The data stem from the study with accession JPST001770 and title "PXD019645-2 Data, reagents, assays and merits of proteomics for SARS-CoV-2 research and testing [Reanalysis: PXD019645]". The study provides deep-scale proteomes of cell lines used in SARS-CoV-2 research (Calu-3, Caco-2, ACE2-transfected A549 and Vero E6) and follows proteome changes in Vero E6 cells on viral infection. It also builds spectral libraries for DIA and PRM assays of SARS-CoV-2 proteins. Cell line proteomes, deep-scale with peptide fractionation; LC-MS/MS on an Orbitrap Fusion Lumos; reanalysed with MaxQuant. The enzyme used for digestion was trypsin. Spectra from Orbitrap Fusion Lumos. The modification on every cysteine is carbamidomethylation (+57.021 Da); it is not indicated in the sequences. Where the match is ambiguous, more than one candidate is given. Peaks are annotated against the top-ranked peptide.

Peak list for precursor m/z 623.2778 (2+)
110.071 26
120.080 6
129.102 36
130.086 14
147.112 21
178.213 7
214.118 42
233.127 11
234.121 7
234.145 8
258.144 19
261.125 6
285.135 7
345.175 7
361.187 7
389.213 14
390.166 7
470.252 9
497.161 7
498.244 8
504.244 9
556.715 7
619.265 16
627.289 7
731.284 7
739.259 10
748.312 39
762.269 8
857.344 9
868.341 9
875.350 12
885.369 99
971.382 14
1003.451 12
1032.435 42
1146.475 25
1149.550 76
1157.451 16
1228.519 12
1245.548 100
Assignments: 147.112 y1; 389.213 y3; 504.244 y4; 619.265 y5; 748.312 y6; 885.369 y7; 1032.435 y8; 1146.475 y9; 214.118 b2; 361.187 b3; 498.244 b4; 627.289 b5; 857.344 b7; 971.382 b8; 129.102 y1-H2O; 130.086 y1-NH3; 258.144 y2-NH3; 731.284 y6-NH3; 868.341 y7-NH3; 470.252 a4; 1245.548 precursor; 285.135 internal FH; 497.161 internal HEDD; 110.071 imm(H); 120.080 imm(F)
Top candidate: VNFHEDDNQK - 99%
Modifications: none
Molecular formula: C52H76N16O20
Precursor error: -0.9 ppm
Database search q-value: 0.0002
Observed mass: 1244.541 Da
Order not shown by the fragments: none